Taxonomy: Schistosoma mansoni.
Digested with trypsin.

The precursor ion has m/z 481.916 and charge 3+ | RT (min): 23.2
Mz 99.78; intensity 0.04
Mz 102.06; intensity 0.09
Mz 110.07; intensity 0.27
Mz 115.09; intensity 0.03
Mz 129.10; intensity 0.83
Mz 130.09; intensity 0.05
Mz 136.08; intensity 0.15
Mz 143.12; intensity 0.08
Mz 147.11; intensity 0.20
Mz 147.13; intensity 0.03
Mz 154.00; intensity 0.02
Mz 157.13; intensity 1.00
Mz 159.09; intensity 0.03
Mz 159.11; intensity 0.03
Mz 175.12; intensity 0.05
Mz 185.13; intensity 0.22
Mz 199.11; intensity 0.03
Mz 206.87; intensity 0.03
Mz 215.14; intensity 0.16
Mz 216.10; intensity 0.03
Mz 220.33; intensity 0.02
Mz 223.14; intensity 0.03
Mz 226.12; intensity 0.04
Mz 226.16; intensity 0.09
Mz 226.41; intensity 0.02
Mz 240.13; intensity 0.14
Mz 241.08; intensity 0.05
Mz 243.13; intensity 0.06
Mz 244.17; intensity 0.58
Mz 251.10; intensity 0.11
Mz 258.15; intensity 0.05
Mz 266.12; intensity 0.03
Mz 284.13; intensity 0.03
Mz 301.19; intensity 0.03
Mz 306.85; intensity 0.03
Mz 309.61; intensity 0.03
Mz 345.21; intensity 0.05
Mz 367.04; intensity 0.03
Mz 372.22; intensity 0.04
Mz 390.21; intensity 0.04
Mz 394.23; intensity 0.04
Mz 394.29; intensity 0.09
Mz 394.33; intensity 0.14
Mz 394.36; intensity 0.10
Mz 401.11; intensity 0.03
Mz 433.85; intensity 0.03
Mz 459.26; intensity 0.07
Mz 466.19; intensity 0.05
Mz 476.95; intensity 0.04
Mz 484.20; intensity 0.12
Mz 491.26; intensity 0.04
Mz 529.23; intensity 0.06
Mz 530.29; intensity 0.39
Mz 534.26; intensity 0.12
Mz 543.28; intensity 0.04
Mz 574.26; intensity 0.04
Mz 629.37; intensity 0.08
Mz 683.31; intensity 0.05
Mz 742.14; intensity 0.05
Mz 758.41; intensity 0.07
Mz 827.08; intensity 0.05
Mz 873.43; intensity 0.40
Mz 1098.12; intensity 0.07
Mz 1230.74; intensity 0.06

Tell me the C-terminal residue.
Lysine, written K.

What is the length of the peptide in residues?
Peptide length = 13 residues.

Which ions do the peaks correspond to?
147.11 y1 +K, 244.17 y2 +P, 345.21 y3 +T, 459.26 y4 +N, 530.29 y5 +A, 629.37 y6 +V, 758.41 y7 +E, 873.43 y8 +D, 185.13 b2 +AL, 129.10 y1-H2O, 130.09 y1-NH3, 226.16 y2-H2O, 157.13 a2, 199.11 internal TP, 215.14 internal LE-CO, 216.10 internal NT, 240.13 internal EK-H2O, 243.13 internal LE, 258.15 internal EK, 102.06 immonium E

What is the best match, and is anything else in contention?
ALEEKDEVANTPK (secure, 99%)

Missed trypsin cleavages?
1 found, after K5.

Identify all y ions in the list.
y1, y2, y3, y4, y5, y6, y7 and y8.